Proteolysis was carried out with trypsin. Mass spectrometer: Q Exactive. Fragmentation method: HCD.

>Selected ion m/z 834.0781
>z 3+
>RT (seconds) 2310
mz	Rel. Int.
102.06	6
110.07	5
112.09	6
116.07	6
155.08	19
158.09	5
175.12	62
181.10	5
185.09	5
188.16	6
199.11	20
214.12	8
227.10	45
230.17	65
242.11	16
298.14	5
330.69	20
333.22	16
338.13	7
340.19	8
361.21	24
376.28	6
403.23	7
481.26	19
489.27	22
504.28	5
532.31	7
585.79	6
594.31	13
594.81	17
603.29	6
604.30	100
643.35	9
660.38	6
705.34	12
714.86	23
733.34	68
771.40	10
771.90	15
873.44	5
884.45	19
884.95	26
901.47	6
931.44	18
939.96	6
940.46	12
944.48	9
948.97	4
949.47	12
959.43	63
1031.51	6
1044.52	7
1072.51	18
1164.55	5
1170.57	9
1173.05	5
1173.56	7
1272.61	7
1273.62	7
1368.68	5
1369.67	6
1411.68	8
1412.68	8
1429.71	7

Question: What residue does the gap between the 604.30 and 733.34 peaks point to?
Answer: Gap: 129.04 | Match: glutamate (E) | Residue mass: 129.04

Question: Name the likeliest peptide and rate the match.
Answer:
1. (+229.16)-MQDEPELPGSPEATETRVER: almost certain, 99%

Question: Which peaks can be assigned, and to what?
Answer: 102.06 is imm(E); 112.09 is imm(R-NH3); 155.08 is int PG; 158.09 is y1-NH3+; 175.12 is y1+; 185.09 is int SP; 199.11 is int EP-CO; 227.10 is int EP; 230.17 is cleaved tag; 242.11 is int PGS; 298.14 is int PEA; 330.69 is y5++; 333.22 is a1+; 340.19 is int PEL; 361.21 is b1+; 403.23 is y3+; 481.26 is y8++; 489.27 is b2+; 585.79 is y10-NH3++; 594.31 is y10++; 594.81 is y10++ M+1; 604.30 is b3+; 643.35 is y5-NH3+; 660.38 is y5+; 705.34 is a4+; 714.86 is y13++; 733.34 is b4+; 771.40 is y14++; 771.90 is y14++ M+1; 873.44 is y7-NH3+; 884.45 is y16++; 884.95 is y16++ M+1; 931.44 is a6+; 939.96 is y17-H2O++; 940.46 is y17-NH3++; 944.48 is y8-NH3+; 948.97 is y17++; 959.43 is b6+; 1044.52 is a7+; 1072.51 is b7+; 1170.57 is y10-NH3+; 1411.68 is y13-NH3+; 1412.68 is y13-NH3+ M+1

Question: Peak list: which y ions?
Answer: y1, y3, y5, y8, y10, y13, y14, y16 and y17.

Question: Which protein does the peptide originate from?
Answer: Junctional sarcoplasmic reticulum protein 1 (Jsrp1, Q3MI48), residues 201 to 220.

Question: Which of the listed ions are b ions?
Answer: b1, b2, b3, b4, b6 and b7.

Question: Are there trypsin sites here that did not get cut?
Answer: 1, namely after R17.